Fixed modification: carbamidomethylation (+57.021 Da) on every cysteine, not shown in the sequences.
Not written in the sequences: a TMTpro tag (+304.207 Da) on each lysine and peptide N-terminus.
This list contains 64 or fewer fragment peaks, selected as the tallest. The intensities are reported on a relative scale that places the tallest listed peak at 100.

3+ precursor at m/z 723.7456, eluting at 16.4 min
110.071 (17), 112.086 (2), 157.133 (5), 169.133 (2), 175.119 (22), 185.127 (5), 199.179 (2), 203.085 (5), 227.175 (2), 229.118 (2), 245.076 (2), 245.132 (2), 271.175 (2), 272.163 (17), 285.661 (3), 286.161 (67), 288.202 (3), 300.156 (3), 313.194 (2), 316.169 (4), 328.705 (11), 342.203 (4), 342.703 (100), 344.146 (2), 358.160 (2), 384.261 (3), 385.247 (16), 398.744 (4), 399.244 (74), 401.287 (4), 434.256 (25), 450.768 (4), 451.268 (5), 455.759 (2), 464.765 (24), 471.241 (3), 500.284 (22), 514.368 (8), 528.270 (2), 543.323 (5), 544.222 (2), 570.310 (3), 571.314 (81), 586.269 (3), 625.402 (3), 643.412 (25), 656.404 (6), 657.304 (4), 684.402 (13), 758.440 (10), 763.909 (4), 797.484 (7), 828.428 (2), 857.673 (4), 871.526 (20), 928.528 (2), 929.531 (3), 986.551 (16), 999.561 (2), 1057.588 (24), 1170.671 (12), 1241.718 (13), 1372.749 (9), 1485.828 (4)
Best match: EHLLMALADLDELLIR [very high, 99%]
PTMs: only the fixed ones
Chemical formula: C91[13C]7H166N22[15N]2O28S
Monoisotopic mass: 2168.2200 Da
Precursor error: -2.3 ppm
Cleavages seen: 15 of 15
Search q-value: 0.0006
From protein: Basement membrane-specific heparan sulfate proteoglycan core protein (HSPG2, P98160)
Taxon: Homo sapiens
Observed mass: 2168.215 Da
Residues the ladder does not order: none
Assigned peaks: 175.12 [y1], 288.20 [y2], 401.29 [y3], 514.37 [y4], 643.41 [y5], 758.44 [y6], 871.53 [y7], 986.55 [y8], 1057.59 [y9], 1170.67 [y10], 1241.72 [y11], 1372.75 [y12], 1485.83 [y13], 434.26 [b1], 571.31 [b2], 286.16 [b2++], 684.40 [b3], 342.70 [b3++], 797.48 [b4], 399.24 [b4++], 928.53 [b5], 464.77 [b5++], 999.56 [b6], 500.28 [b6++], 763.91 [b11++], 828.43 [b12++], 271.18 [y2-NH3], 384.26 [y3-NH3], 625.40 [y5-H2O], 455.76 [b5-H2O++], 543.32 [a2], 656.40 [a3], 157.13 [int AL-CO], 185.13 [int AL], 199.18 [int LL-CO], 203.09 [int MA], 227.18 [int LL], 229.12 [int DL], 245.08 [int DE], 245.13 [int LM], 300.16 [int LAD], 316.17 [int LMA], 344.15 [int DLD], 358.16 [int LDE], 471.24 [int LDEL], 110.07 [immonium H], 112.09 [immonium R-NH3]

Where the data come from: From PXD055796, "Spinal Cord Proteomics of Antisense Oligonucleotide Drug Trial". Origin (species): Homo sapiens. Conditions of this sample: run type: fraction series; material: spinal cord tissue; extract: high-pH reversed-phase peptide fraction; fraction: 06. Enzyme: trypsin. The mass spectrometer used was Orbitrap Astral, with HCD as the fragmentation method.